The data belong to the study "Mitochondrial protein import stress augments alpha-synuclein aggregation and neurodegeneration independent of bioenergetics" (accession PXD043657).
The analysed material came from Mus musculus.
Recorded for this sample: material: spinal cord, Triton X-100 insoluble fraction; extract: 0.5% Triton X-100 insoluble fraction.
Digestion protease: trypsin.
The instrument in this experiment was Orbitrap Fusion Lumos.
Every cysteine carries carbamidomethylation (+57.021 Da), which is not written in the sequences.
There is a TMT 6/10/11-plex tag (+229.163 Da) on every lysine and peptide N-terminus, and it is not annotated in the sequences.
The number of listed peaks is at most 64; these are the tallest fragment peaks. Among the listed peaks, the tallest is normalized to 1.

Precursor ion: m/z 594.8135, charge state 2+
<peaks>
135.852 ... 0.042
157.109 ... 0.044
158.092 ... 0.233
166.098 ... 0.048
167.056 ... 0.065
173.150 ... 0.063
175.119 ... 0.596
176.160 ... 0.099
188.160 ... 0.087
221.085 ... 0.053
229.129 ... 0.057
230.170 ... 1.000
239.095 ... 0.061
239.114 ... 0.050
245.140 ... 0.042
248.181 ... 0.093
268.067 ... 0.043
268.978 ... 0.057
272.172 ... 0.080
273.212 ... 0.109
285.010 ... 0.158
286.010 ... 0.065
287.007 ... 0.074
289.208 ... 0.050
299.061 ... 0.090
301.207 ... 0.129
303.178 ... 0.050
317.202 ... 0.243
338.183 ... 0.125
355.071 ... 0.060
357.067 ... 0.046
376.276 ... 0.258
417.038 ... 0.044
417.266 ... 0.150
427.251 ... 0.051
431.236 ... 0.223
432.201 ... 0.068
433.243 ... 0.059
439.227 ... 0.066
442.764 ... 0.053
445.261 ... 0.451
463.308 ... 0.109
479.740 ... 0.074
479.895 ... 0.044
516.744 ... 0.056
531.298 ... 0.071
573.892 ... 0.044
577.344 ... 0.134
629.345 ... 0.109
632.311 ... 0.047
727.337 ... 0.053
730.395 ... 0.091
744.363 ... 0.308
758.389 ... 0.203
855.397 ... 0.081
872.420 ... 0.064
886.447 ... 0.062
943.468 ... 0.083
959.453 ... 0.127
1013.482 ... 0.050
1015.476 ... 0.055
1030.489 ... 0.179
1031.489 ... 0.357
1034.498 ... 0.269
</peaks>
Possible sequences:
1. SQPSEQGAR | almost certain
PTMs: only the fixed ones
Elemental formula: C45[13C]4H82N15[15N]O18
Precursor mass error: +2.3 ppm
Bond coverage: 7 of 8
From protein: Leucine zipper protein 1 (Luzp1, Q8R4U7)
Residues whose order the peaks leave open: P3-S4
Ion assignments:
* 175.119 = y1
* 303.178 = y3
* 431.236 = y4
* 744.363 = y7
* 872.420 = y8
* 317.202 = b1
* 445.261 = b2
* 629.345 = b4
* 758.389 = b5
* 886.447 = b6
* 943.468 = b7
* 157.109 = y1-H2O
* 158.092 = y1-NH3
* 229.129 = y2-NH3
* 727.337 = y7-NH3
* 855.397 = y8-NH3
* 427.251 = b2-H2O
* 289.208 = a1
* 417.266 = a2
* 730.395 = a5
* 230.170 = intact tag